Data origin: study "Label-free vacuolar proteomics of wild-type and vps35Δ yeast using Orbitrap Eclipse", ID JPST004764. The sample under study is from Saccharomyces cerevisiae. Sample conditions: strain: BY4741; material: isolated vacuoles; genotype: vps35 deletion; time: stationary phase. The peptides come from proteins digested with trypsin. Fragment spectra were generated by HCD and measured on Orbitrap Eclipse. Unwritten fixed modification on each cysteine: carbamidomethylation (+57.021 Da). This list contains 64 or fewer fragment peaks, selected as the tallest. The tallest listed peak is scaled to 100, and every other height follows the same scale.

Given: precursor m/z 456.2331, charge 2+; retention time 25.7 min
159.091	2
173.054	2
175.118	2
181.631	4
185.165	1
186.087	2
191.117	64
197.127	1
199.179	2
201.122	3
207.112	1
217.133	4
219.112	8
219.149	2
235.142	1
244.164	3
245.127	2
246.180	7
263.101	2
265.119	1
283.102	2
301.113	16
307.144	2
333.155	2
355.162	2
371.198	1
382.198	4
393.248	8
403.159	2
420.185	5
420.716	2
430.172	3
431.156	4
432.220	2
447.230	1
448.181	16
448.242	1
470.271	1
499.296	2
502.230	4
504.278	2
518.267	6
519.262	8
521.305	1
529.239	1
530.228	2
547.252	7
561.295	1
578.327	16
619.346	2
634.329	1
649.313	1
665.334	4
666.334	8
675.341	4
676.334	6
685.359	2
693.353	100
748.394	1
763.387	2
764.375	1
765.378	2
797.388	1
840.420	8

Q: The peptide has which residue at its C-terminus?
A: That is lysine (K).

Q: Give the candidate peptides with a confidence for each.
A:
* AFDGQFVK (99%)

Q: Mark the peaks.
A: 173.054 is DG internal; 186.087 is GQ internal; 191.117 is a2; 219.112 is b2; 246.180 is y2; 263.101 is FD internal; 301.113 is DGQ internal; 333.155 is GQF internal; 393.248 is y3; 420.716 is y7(2+); 432.220 is GQFV internal; 447.230 is precursor-H2O(2+); 448.181 is FDGQ internal; 504.278 is y4-NH3; 521.305 is y4; 578.327 is y5; 675.341 is y6-H2O; 676.334 is y6-NH3; 693.353 is y6; 840.420 is y7

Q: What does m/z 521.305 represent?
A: mz=521.305; ion=y4; description=the last 4 residues (QFVK), charge 1+

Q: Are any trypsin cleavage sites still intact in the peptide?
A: Zero missed sites.